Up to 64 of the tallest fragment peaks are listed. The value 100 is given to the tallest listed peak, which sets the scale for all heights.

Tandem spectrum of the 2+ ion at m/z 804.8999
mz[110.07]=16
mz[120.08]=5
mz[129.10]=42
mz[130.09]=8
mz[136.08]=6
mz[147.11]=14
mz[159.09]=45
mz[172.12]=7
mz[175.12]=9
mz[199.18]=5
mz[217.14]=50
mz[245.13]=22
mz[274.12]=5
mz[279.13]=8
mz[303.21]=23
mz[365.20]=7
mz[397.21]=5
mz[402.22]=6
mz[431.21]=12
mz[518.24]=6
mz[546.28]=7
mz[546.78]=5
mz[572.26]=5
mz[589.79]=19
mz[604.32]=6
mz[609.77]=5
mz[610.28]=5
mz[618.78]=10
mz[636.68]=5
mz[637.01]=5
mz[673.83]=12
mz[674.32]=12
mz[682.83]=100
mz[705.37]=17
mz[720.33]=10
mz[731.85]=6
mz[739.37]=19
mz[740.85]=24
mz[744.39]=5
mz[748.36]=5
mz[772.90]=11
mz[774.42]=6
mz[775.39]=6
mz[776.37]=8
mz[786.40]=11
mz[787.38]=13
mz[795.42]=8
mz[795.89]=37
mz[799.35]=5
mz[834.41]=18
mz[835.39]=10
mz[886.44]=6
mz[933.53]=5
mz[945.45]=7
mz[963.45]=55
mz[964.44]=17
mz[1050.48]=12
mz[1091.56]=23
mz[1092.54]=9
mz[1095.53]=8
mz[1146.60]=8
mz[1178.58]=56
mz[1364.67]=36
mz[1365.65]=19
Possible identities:
  MIWSKEETWDRK (prob. 0.99)
Mods: none
Formula: C72H109N19O21S
Monoisotopic mass: 1607.7766 Da
Precursor error: +5.4 ppm
Intensity explained: 69%
Neutral mass: 1607.785 Da
Peaks accounted for:
mz,ion
129.10,y1-H2O
130.09,y1-NH3
147.11,y1
159.09,Imm-W
217.14,a2
245.13,b2
274.12,internal WS
303.21,y2
402.22,internal WSK
431.21,b3
518.24,b4
546.28,y8^2
589.79,y9^2
604.32,y4
673.83,y10-H2O^2
674.32,y10-NH3^2
682.83,y10^2
705.37,y5
731.85,b11^2
739.37,y11^2
775.39,b6
795.89,precursor-H2O^2
834.41,y6
945.45,y7-H2O
963.45,y7
1091.56,y8
1178.58,y9
1364.67,y10

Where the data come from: The study covers Nitratidesulfovibrio vulgaris str. Hildenborough and Methanococcus maripaludis S2. Digestion enzyme: trypsin. The instrument in this experiment was Orbitrap Exploris 480; ions were fragmented by HCD.